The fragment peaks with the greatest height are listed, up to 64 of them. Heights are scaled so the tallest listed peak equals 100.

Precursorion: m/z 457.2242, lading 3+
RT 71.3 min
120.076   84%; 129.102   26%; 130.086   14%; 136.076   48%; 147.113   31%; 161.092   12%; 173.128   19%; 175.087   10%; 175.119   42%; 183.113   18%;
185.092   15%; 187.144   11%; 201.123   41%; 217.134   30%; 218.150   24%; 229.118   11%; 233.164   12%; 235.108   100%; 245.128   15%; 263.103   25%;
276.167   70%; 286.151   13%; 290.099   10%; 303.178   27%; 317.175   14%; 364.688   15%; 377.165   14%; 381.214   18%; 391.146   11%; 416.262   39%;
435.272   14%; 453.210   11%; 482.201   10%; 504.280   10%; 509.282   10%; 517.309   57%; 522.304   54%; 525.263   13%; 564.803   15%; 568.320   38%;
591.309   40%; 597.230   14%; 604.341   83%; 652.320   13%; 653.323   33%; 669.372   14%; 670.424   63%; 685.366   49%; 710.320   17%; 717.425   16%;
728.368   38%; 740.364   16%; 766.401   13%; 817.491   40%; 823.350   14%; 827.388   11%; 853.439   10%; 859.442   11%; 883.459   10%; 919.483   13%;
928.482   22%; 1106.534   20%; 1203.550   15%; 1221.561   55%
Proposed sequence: DFTSSDLSTLQR (0.99)
Modified residues: none; Molecular formula: C57H92N16O23; Calculated mass: 1368.6521 Da; Mass error: -1.0 ppm; Intensity explained: 26%; Bond coverage: 8 of 11; Protein match: Cytosol aminopeptidase (g.23115, A0A1B6EK62); Position in protein: 466-477; Stretches of unproven order: D1-F2, T3-S4, S5-D6
Matched peaks:
120.076   84% [unassigned]; 129.102   26% [unassigned]; 130.086   14% [unassigned]; 136.076   48% [unassigned]; 147.113   31% [unassigned]; 161.092   12% [unassigned]; 173.128   19% [unassigned]; 175.087   10% [unassigned]; 175.119   42% [y1+]; 183.113   18% [unassigned];
185.092   15% [unassigned]; 187.144   11% [unassigned]; 201.123   41% [unassigned]; 217.134   30% [unassigned]; 218.150   24% [unassigned]; 229.118   11% [unassigned]; 233.164   12% [unassigned]; 235.108   100% [a2+]; 245.128   15% [unassigned]; 263.103   25% [b2+];
276.167   70% [unassigned]; 286.151   13% [y2-NH3+]; 290.099   10% [internal SSD]; 303.178   27% [y2+]; 317.175   14% [unassigned]; 364.688   15% [unassigned]; 377.165   14% [unassigned]; 381.214   18% [unassigned]; 391.146   11% [internal TSSD]; 416.262   39% [y3+];
435.272   14% [unassigned]; 453.210   11% [unassigned]; 482.201   10% [unassigned]; 504.280   10% [unassigned]; 509.282   10% [unassigned]; 517.309   57% [y4+]; 522.304   54% [unassigned]; 525.263   13% [unassigned]; 564.803   15% [unassigned]; 568.320   38% [unassigned];
591.309   40% [unassigned]; 597.230   14% [unassigned]; 604.341   83% [y5+]; 652.320   13% [unassigned]; 653.323   33% [unassigned]; 669.372   14% [unassigned]; 670.424   63% [unassigned]; 685.366   49% [unassigned]; 710.320   17% [unassigned]; 717.425   16% [y6+];
728.368   38% [unassigned]; 740.364   16% [unassigned]; 766.401   13% [unassigned]; 817.491   40% [unassigned]; 823.350   14% [unassigned]; 827.388   11% [unassigned]; 853.439   10% [unassigned]; 859.442   11% [unassigned]; 883.459   10% [unassigned]; 919.483   13% [y8+];
928.482   22% [unassigned]; 1106.534   20% [unassigned]; 1203.550   15% [unassigned]; 1221.561   55% [unassigned]

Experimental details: Sample details: organism: Cuerna striata; material: spermatostyles (pooled from several males); extract: SDS-PAGE gel slice, in-gel tryptic digest; fraction: gel slice 3. The peptides result from digestion with trypsin. Acquisition was done on Orbitrap Fusion Lumos.